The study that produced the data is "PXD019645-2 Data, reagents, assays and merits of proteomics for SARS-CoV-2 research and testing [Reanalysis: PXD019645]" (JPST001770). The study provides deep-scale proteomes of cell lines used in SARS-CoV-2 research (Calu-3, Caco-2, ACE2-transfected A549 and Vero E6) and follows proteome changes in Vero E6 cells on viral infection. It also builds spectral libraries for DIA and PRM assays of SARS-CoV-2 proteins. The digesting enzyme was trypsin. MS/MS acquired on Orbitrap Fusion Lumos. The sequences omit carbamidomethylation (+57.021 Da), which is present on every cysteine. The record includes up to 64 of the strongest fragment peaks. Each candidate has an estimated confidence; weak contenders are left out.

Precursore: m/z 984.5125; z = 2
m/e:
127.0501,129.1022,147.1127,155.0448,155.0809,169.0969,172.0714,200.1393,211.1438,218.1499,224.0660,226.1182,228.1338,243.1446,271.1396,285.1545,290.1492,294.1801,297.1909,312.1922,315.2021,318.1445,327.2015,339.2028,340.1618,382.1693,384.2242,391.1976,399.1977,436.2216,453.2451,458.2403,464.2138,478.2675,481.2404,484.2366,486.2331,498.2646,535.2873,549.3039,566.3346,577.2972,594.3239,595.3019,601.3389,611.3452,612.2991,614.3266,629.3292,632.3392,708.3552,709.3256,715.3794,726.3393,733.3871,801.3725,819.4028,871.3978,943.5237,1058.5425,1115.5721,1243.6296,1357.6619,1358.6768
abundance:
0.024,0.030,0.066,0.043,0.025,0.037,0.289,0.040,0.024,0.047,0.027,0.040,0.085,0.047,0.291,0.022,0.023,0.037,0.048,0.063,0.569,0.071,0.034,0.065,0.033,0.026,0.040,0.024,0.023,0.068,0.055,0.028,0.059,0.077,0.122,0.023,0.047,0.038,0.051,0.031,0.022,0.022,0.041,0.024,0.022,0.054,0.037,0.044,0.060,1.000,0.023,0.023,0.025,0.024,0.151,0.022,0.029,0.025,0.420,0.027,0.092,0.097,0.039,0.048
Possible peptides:
* GNVLNLNGAGDPLTPGYPAK (confidence 99%)
Modified residues: none
Formula: C87H138N24O28
Calculated mass: 1967.0112 Da
Precursor mass error: -0.4 ppm
Explained intensity: 84%
Bonds covered: 16 of 19
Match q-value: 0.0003
Assignments:
- 632.3392: y6
- 315.2021: y3
- 943.5237: y9
- 271.1396: b3
- 172.0714: b2
- 733.3871: y7
- 481.2404: b5-NH3
- 1243.6296: y13
- 1115.5721: y11
- 228.1338: int. LN
- 478.2675: y4
- 318.1445: int. PGY
- 147.1127: y1
- 312.1922: int. PLT
- 629.3292: int. PLTPGY
- 611.3452: b6
- 535.2873: y5
- 297.1909: y3-H2O
- 1358.6768: y14 13C
- 486.2331: int. PGYPA
- 243.1446: a3
- 218.1499: y2
- 155.0448: b2-NH3
- 594.3239: b6-NH3
- 384.2242: b4
- 200.1393: y2-H2O
- 1357.6619: y14
- 498.2646: b5
- 169.0969: int. PA
- 294.1801: int. PLT-H2O
- 327.2015: int. NVL
- 129.1022: y1-H2O
- 1058.5425: y10
- 715.3794: y7-H2O
- 155.0809: int. PG
- 211.1438: int. PL
- 399.1977: int. NLNG
- 285.1545: int. LNG